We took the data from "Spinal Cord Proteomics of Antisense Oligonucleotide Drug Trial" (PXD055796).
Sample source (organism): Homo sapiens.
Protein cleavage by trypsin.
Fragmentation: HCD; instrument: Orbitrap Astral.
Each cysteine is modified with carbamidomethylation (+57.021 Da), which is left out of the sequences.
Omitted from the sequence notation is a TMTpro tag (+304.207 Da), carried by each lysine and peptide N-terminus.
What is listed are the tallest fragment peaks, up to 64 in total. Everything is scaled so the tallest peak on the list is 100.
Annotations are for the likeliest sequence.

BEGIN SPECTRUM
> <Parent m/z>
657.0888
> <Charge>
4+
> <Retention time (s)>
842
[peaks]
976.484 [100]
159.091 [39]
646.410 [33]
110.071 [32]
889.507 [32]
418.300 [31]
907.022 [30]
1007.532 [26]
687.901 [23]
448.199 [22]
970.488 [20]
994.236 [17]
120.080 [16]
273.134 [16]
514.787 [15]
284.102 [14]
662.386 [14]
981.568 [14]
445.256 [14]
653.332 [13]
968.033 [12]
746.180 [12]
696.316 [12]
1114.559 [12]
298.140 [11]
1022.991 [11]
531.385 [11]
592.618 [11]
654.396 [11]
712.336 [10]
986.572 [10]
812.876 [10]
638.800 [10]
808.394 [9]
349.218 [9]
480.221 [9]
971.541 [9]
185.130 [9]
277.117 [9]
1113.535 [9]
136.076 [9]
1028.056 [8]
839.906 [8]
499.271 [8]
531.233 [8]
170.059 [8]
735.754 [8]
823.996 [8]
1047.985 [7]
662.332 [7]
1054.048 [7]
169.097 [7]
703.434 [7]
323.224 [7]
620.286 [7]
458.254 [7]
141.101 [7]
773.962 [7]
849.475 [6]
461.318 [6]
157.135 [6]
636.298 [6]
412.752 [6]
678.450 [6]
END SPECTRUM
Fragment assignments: y6 at 808.394 | y8 at 976.484 | y9 at 1113.535 | y10²⁺ at 638.800 | y11²⁺ at 712.336 | y17²⁺ at 1047.985 | b1 at 418.300 | b2 at 531.385 | b3 at 646.410 | b5 at 889.507 | y5-H2O at 662.332 | internal FYH at 448.199 | imm H at 110.071 | imm F at 120.080 | imm Y at 136.076 | imm W at 159.091
Candidate: LIDWGLAEFYHPAQEYNVR
How sure: 99%
Elemental formula: C117[13C]7H178N28[15N]2O33 | Neutral mass: 2624.326 Da | Order taken from the database: W4-G5, L6-E8, P12-A13, Q14-R19